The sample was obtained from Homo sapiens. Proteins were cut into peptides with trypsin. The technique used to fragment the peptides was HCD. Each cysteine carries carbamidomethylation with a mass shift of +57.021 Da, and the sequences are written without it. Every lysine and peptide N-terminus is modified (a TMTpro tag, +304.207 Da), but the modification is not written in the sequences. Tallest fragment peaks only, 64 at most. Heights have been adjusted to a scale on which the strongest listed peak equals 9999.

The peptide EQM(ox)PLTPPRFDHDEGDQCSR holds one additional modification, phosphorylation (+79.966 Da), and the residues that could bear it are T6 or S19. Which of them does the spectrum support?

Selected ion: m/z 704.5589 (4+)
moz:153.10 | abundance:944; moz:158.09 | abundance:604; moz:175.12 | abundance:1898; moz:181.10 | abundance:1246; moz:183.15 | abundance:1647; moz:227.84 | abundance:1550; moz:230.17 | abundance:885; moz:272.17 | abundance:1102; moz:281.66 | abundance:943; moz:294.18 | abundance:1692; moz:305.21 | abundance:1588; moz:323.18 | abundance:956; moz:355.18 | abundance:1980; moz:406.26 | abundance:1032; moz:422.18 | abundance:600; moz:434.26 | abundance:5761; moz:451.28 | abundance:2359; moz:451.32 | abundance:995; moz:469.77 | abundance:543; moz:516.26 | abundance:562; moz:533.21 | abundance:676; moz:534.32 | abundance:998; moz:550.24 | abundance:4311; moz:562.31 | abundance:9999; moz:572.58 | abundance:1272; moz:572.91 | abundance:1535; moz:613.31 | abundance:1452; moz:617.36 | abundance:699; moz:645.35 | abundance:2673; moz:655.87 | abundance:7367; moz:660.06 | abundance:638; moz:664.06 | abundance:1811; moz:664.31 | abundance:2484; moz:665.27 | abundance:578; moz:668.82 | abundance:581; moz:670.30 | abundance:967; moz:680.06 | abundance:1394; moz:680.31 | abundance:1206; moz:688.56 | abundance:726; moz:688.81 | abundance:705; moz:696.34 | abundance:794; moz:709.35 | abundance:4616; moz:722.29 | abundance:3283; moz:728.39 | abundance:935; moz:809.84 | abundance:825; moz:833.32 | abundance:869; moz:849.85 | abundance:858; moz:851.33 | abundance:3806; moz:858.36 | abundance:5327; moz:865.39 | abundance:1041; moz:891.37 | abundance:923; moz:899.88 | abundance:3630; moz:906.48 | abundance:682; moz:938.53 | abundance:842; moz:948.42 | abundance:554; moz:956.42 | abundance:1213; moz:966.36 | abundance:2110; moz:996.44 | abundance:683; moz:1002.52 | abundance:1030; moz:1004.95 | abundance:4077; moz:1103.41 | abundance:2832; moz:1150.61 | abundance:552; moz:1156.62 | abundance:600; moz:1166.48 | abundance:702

EQM(ox)PLT(ph)PPRFDHDEGDQCSR, modified at T6. Placement on T6 fits y4 at 550.24, y7 at 851.33 and y14^2 at 858.36; placement on S19 does not.

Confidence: 99%
Ions assigned: 158.09 is y1-17; 175.12 is y1; 305.21 is cleaved tag; 406.26 is a1; 422.18 is y3; 434.26 is b1; 516.26 is int PRFD; 533.21 is y4-17; 534.32 is a2; 550.24 is y4; 562.31 is b2; 572.58 is y14^3; 572.91 is y14^3 M+1; 613.31 is int PPRFD; 645.35 is b3-64; 665.27 is y5; 680.06 is precursor-98^4; 680.31 is precursor-98^4 M+1; 688.56 is precursor-64^4; 688.81 is precursor-64^4 M+1; 709.35 is b3; 722.29 is y6; 809.84 is y13^2; 833.32 is y7-18; 849.85 is y14-17^2; 851.33 is y7; 858.36 is y14^2; 899.88 is y15-98^2; 956.42 is y16-98^2; 966.36 is y8; 1002.52 is b6-98; 1004.95 is y17-98^2; 1103.41 is y9